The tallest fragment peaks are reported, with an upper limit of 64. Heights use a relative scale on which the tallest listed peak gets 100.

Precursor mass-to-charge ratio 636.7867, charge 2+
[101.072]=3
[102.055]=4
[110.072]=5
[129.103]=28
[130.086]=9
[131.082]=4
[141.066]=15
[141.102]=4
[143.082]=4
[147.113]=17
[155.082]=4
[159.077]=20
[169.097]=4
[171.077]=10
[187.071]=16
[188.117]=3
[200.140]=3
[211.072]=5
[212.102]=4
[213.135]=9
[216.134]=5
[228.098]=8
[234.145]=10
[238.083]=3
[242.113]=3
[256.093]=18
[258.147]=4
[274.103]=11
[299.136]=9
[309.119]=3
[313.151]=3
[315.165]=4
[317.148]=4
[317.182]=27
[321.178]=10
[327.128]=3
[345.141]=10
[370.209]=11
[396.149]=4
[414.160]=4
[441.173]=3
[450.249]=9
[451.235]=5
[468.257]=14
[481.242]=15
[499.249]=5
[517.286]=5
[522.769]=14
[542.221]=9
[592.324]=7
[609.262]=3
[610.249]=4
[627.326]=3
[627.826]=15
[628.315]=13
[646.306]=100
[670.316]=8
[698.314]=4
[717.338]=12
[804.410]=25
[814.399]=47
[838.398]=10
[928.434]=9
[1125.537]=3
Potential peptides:
  GTDANPAPGSKEE (confidence 99%)
Mods: none | Monoisotopic mass: 1271.5630 Da | Mass error: -3.2 ppm | Explained intensity: 44% | Bond coverage: 7 of 12 | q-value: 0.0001 | Order taken from the database: G1-T2, P8-E12
Annotated peaks:
Imm-E	102.055
a2	131.082
b2-H2O	141.066
b2	159.077
internal PGS	242.113
b3-H2O	256.093
b3	274.103
internal APGS	313.151
a4	317.148
b4-H2O	327.128
b4	345.141
internal PGSK	370.209
b5-H2O	441.173
internal PGSKE	499.249
b7-H2O	609.262
b7-NH3	610.249
y6	646.306
y7	717.338
y8	814.399
y9	928.434
b12	1125.537

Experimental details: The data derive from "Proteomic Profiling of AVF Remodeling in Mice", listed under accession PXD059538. The sample originates from Mus musculus. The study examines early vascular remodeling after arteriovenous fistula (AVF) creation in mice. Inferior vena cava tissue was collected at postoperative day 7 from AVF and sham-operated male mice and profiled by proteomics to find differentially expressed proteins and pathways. The protease here was trypsin. For these measurements the instrument was Q Exactive HF.